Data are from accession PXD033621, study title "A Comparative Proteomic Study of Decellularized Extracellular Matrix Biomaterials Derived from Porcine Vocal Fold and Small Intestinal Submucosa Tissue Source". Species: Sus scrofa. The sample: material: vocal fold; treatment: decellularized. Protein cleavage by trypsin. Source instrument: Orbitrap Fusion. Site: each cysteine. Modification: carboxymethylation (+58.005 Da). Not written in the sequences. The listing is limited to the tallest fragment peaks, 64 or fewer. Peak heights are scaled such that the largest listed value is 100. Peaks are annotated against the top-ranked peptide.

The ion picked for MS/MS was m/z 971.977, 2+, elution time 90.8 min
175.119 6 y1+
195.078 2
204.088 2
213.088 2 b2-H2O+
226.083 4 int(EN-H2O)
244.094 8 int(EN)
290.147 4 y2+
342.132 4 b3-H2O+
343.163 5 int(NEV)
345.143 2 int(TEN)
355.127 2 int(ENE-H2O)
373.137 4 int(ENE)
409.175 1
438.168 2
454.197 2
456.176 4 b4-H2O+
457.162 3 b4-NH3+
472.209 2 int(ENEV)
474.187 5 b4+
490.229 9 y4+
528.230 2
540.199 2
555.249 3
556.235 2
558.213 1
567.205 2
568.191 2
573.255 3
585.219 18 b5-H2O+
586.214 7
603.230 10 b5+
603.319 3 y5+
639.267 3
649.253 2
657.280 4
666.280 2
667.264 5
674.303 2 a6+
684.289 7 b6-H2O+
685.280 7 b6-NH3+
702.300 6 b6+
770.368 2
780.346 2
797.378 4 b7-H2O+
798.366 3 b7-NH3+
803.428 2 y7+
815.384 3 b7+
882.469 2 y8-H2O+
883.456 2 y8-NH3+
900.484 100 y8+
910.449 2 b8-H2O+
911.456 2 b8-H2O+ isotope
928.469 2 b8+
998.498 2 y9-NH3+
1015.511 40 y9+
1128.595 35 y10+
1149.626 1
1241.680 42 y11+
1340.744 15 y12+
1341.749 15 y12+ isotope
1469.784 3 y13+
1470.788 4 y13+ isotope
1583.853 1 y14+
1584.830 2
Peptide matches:
* ETENEVLLDPSLIAEDR [90%]
Modified residues: none | Chemical formula: C82H135N21O33 | Monoisotopic mass: 1941.9531 Da | Matched intensity: 88% | Bonds covered: 12 of 16 | Precursor neutral mass: 1941.939 Da | Order taken from the database: E1-E3, S11-L12, A14-E15